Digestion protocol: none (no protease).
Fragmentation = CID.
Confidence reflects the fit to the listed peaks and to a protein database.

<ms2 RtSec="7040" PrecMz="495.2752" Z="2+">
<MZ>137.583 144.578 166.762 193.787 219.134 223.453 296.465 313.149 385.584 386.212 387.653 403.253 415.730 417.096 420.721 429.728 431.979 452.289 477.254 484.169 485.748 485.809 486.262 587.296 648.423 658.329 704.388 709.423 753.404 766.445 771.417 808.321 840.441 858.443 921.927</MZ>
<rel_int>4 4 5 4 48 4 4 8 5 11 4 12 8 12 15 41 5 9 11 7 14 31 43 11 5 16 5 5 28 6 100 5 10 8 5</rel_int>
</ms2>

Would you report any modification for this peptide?
No modifications to list.

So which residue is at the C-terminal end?
Leucine or isoleucine, L/I.

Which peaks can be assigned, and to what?
* 219.13 = y2
* 386.21 = b7++
* 403.25 = y4
* 420.72 = b8-H2O++
* 429.73 = b8++
* 587.30 = b5
* 658.33 = b6
* 753.40 = b7-H2O
* 771.42 = b7
* 840.44 = b8-H2O
* 858.44 = b8

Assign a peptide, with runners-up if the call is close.
ERMGLAISL
Confidence: 99%

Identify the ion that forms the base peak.
Ion b7 is the peak at m/z 771.417: the first 7 residues (ERMGLAI), charge 1+.

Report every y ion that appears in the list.
y2 and y4.

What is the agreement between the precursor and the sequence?
The calculated m/z equals 495.2761; accordingly, the error equals -1.7 ppm.